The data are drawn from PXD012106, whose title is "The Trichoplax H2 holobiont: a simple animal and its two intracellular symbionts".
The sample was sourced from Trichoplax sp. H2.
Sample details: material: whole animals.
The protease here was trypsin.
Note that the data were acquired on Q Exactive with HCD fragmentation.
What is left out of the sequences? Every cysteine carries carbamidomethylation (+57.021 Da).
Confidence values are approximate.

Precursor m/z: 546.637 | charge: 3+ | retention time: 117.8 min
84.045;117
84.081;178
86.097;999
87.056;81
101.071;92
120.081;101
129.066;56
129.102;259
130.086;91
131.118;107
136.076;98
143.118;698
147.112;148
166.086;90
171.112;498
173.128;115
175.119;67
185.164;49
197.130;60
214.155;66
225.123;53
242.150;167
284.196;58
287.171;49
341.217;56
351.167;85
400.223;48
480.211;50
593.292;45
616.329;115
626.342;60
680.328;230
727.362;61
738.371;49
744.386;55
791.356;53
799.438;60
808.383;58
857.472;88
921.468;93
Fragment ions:
imm. K-NH3 84.081
imm. L/I 86.097
imm. N 87.056
y_1 175.119
y_7^2 400.223
b_6 626.342
y_7 799.438
First choice: KVSPVDVNPNNSVIR 0.60; or something else 0.40
Observed mass: 1636.889 Da
Probable co-eluting peptide: AVLQSLEGM[Oxidation]K, charge 2, m/z 546.29; its peaks: y_1 147.112, b_2 171.112, b_3 284.196, y_3 351.167, y_4 480.211, y_5 593.292, y_6 680.328, y_7 808.383, y_8 921.468